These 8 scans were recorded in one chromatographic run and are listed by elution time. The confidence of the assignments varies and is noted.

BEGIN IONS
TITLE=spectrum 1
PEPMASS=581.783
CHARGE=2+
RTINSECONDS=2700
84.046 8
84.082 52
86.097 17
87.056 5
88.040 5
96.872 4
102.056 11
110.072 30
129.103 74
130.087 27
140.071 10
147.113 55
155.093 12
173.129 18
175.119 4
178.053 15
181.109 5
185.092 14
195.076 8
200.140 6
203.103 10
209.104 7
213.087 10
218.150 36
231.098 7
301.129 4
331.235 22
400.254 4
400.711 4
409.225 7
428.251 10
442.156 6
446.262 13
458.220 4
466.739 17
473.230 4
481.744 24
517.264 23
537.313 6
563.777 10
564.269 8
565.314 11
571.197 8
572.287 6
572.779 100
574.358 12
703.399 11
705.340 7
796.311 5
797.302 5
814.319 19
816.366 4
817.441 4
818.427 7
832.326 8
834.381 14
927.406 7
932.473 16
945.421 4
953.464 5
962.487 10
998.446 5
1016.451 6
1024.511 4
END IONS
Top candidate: ETN(+0.98)NEKDIAK
How sure: likely, 70%
Close rivals: ETNN(+0.98)EKDIAK (unlikely, 25%)
Fragment ions for the first candidate: imm E-H2O at 84.05, imm K-NH3 at 84.08, imm L/I at 86.10, imm N at 87.06, imm D at 88.04, a1 at 102.06, y1-H2O at 129.10, y1-NH3 at 130.09, y1 at 147.11, y2-H2O at 200.14, a2 at 203.10, b2-H2O at 213.09, y2 at 218.15, b2 at 231.10, y3 at 331.24, y7-NH3²⁺ at 400.71, y7²⁺ at 409.23, y4-H2O at 428.25, b4-H2O at 442.16, y4 at 446.26, y8²⁺ at 466.74, y9²⁺ at 517.26, b5-H2O at 571.20, p-H2O²⁺ at 572.78, y5 at 574.36, y6 at 703.40, b7-H2O at 814.32, y7 at 817.44, b7 at 832.33, b8-H2O at 927.41, y8 at 932.47, b8 at 945.42, b9-H2O at 998.45, b9 at 1016.45

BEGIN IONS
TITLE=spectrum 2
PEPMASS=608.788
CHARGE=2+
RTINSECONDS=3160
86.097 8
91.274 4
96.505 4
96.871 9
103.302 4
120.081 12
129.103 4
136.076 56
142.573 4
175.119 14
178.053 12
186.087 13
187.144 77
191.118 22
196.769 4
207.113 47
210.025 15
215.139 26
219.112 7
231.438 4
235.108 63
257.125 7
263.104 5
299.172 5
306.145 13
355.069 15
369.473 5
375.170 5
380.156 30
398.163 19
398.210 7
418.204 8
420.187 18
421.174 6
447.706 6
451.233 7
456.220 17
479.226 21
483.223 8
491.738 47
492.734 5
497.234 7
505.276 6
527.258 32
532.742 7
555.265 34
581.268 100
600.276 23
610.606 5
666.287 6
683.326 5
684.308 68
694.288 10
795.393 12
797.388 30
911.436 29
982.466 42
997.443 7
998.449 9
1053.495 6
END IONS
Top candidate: YAANIEGH(+57.02)ER
How sure: possible, 55%
Close rivals: YAANIEGHE(+57.02)R (unlikely, 20%); none of these (unlikely, 25%)
Fragment ions for the first candidate: imm L/I at 86.10, imm Y at 136.08, y1 at 175.12, internal AN at 186.09, a2 at 207.11, b2 at 235.11, internal AAN at 257.13, internal ANI at 299.17, b3 at 306.15, b4 at 420.19, y7-NH3²⁺ at 447.71, y7²⁺ at 456.22, y8-NH3²⁺ at 483.22, y8²⁺ at 491.74, y9²⁺ at 527.26, y4 at 555.27, p-NH3²⁺ at 600.28, y5-H2O at 666.29, y5 at 684.31, y6 at 797.39, y7 at 911.44, y8 at 982.47, y9 at 1053.50

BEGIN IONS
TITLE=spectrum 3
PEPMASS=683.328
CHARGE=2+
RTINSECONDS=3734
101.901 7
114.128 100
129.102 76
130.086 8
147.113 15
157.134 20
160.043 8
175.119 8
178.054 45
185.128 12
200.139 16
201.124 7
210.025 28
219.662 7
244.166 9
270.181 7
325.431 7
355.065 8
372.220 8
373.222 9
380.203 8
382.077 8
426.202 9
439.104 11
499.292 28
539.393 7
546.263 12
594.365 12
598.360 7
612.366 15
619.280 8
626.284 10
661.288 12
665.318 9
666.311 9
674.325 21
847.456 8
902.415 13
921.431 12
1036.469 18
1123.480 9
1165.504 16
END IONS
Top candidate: AKEDFIDQENR isolated at M+1
How sure: confident, 99%
Close rivals: nothing close
Fragment ions: y1 at 175.12, b2 at 200.14, b4-H2O at 426.20, y4 at 546.26, y5 at 661.29, y8 at 1036.47, y9 at 1165.50

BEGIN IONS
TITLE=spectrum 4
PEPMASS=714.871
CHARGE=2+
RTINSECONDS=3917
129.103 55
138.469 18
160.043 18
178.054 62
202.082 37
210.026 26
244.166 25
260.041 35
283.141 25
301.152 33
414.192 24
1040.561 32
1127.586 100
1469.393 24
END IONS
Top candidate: NSVSYTLAETSKK isolated at M+1
How sure: probable, 90%
Close rivals: nothing close
Fragment ions: y1-H2O at 129.10, b2 at 202.08, b3-H2O at 283.14, b3 at 301.15, y9 at 1040.56, y10 at 1127.59

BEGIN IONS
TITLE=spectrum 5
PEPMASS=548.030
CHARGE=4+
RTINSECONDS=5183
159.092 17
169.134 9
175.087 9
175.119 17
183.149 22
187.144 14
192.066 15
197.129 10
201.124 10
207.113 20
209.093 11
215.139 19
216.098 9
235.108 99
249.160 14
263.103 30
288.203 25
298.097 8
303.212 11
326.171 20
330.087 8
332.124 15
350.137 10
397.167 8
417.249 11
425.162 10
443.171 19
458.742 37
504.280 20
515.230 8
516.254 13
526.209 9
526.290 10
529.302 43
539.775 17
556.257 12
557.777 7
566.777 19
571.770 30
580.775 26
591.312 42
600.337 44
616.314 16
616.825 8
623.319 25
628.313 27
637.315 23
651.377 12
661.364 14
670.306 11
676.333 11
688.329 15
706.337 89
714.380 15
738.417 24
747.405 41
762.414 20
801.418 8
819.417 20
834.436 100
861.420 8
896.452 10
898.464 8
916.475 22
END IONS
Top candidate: HC(+57.02)VEKEYITIPLDSSEIR
How sure: confident, 99%
Close rivals: nothing close
Fragment ions: y1 at 175.12, y2 at 288.20, b2 at 298.10, internal PLD at 326.17, b3 at 397.17, y3 at 417.25, y8²⁺ at 458.74, y4 at 504.28, b4 at 526.21, b9-H2O²⁺ at 571.77, b9²⁺ at 580.78, y5 at 591.31, b10-H2O²⁺ at 628.31, b10²⁺ at 637.32, y6-H2O at 688.33, y6 at 706.34, y7-H2O at 801.42, y7 at 819.42, y8-H2O at 898.46, y8 at 916.48

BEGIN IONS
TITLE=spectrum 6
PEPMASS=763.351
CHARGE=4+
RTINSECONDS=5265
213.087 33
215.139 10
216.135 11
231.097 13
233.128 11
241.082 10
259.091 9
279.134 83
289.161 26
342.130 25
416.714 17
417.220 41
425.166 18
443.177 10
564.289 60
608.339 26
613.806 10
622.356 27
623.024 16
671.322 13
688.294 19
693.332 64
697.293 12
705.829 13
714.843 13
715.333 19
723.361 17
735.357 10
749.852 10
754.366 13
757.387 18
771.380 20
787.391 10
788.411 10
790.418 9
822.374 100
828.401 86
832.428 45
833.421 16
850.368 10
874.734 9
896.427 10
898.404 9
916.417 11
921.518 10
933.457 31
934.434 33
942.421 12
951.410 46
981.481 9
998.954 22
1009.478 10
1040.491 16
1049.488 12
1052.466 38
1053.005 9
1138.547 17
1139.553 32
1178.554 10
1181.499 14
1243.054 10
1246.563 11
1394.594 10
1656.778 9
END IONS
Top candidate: SKGSYSLKM(+15.99)DLDSINPDETEEEFQNR isolated at M+2
How sure: confident, 99%
Close rivals: nothing close
Fragment ions: internal PD at 213.09, b2 at 216.14, internal ET at 231.10, internal EE-H2O at 241.08, internal EE at 259.09, y2 at 289.16, internal PDE at 342.13, y3 at 417.22, internal PDET at 443.18, y4 at 564.29, b11²⁺ at 613.81, b12²⁺ at 671.32, y11-H2O²⁺ at 688.29, y5 at 693.33, y11²⁺ at 697.29, b13-H2O²⁺ at 705.83, b13²⁺ at 714.84, b7 at 723.36, b14²⁺ at 771.38, y6 at 822.37, b15²⁺ at 828.40, b17²⁺ at 934.43, y7 at 951.41, b9-NH3 at 981.48, b18²⁺ at 998.95, b19-H2O²⁺ at 1040.49, b19²⁺ at 1049.49, y8 at 1052.47, y9 at 1181.50, b22²⁺ at 1243.05

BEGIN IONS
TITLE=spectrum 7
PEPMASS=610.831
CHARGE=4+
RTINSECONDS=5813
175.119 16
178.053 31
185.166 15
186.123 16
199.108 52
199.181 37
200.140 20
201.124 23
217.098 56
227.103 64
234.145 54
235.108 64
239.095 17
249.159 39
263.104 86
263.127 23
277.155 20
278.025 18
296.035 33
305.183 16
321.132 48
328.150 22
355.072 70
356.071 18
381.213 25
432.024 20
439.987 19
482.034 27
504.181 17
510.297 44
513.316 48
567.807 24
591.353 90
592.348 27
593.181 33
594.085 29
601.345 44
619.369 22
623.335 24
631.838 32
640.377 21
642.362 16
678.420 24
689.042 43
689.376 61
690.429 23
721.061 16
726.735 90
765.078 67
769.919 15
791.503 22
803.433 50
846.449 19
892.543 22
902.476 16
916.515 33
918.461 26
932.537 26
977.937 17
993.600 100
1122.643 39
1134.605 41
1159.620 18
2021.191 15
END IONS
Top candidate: FDLGDRVVYIQDSGK(+57.02)VPIFSK
How sure: likely, 70%
Close rivals: none of these (unlikely, 30%)
Fragment ions: y2 at 234.15, a2 at 235.11, b2 at 263.10, y3 at 381.21, y9²⁺ at 510.30, y10²⁺ at 567.81, y5 at 591.35, y11-NH3²⁺ at 623.34, y11²⁺ at 631.84, y18³⁺ at 689.04, y18³⁺ isotope at 689.38, y6 at 690.43, y19³⁺ at 726.74, y20³⁺ at 765.08, y13²⁺ at 769.92, b8 at 902.48, y10 at 1134.61

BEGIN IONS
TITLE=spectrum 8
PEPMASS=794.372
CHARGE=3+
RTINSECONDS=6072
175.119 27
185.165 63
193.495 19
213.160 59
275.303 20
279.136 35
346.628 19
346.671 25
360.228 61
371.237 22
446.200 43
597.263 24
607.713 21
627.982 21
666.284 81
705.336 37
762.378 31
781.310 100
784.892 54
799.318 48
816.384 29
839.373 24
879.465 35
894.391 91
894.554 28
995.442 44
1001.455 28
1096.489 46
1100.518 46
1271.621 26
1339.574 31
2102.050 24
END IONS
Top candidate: VIFLGDYAYGGETTIDGYSSD(-18.01)R
How sure: possible, 45%
Close rivals: VIFLGDYAYGGETTIDGYS(-18.01)SDR (unlikely, 20%); VIFLGDYAYGGETTIDGYSS(-18.01)DR (unlikely, 20%)
Fragment ions for the first candidate: y1 at 175.12, a2 at 185.17, b2 at 213.16, b3 at 360.23, y4 at 446.20, y6 at 666.28, y7 at 781.31, b8 at 879.47, y8 at 894.39, y9 at 995.44, y10 at 1096.49, y13 at 1339.57

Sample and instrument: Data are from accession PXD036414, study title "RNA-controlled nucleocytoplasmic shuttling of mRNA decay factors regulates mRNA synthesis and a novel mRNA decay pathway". The sample was obtained from Saccharomyces cerevisiae. The study asks how nucleocytoplasmic shuttling of the yeast mRNA decay factor Xrn1, imported by the karyopherin Kap120 through two nuclear localization sequences, controls mRNA synthesis and decay. Proteomics runs profile the interactome of FLAG-tagged Xrn1 purified from yeast. FLAG-tagged Xrn1 interactome affinity purified from yeast, separated by SDS-PAGE, in-gel trypsin digestion, LC-MS/MS on Q Exactive. Sample details: treatment: anti-FLAG pull-down (bait Xrn1-FLAG); extract: SDS-PAGE in-gel tryptic digest. The enzyme used for digestion was trypsin. For these measurements the instrument was Q Exactive and fragmentation was done by HCD.